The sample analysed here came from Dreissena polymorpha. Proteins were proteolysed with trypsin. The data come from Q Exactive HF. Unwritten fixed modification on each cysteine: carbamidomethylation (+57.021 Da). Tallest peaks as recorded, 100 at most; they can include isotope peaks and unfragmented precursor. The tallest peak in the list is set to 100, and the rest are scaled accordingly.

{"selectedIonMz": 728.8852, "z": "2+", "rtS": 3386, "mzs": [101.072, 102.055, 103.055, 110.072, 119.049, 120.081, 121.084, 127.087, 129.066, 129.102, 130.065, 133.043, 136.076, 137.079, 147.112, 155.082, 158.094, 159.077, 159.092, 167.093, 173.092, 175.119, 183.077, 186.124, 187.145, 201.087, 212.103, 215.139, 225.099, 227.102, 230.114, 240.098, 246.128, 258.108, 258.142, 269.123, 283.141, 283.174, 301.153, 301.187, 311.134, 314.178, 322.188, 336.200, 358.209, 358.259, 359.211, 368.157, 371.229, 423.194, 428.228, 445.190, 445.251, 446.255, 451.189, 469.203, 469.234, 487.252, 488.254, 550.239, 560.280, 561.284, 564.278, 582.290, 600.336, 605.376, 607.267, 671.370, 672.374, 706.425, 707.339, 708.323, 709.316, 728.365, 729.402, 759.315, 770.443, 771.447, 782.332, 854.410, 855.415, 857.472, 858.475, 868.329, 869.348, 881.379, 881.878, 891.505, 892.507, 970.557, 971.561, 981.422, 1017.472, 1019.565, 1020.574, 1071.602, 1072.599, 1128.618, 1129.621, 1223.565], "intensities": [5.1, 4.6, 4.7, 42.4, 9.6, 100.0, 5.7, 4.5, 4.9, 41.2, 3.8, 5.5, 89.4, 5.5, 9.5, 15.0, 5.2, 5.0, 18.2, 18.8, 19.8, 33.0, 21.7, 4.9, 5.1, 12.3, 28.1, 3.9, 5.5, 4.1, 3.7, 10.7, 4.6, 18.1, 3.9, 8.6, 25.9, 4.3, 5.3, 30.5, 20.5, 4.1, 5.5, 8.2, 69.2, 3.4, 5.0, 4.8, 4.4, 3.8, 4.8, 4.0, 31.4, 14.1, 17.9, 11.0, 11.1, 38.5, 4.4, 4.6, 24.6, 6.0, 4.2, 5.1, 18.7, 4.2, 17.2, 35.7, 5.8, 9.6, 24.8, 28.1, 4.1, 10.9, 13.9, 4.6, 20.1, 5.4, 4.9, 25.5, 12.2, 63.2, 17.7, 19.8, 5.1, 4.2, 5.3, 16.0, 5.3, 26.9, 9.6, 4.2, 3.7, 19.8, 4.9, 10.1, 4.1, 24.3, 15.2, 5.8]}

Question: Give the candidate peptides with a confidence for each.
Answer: EAGAGTLSVAIEGPGK - 99%

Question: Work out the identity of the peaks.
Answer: 102.055: a1 | 129.102: y1-H2O | 147.112: y1 | 173.092: a2 | 183.077: b2-H2O | 186.124: y2-H2O | 201.087: b2 | 212.103: internal-GPG | 230.114: a3 | 240.098: b3-H2O | 258.108: b3 | 258.142: internal-SVA | 283.174: y3-H2O | 301.187: y3 | 311.134: b4-H2O | 358.209: y4 | 359.211: y4 isotope | 368.157: b5-H2O | 371.229: internal-LSVA | 469.203: b6-H2O | 469.234: y5-H2O | 487.252: y5 | 488.254: y5 isotope | 582.290: b7-H2O | 600.336: y6 | 671.370: y7 | 672.374: y7 isotope | 770.443: y8 | 771.447: y8 isotope | 857.472: y9 | 858.475: y9 isotope | 970.557: y10 | 971.561: y10 isotope | 1071.602: y11 | 1072.599: y11 isotope | 1128.618: y12 | 1129.621: y12 isotope

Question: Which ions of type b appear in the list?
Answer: b2 and b3.

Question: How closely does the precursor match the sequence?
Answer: From the calculated m/z, 728.8857, an error of -0.7 ppm follows.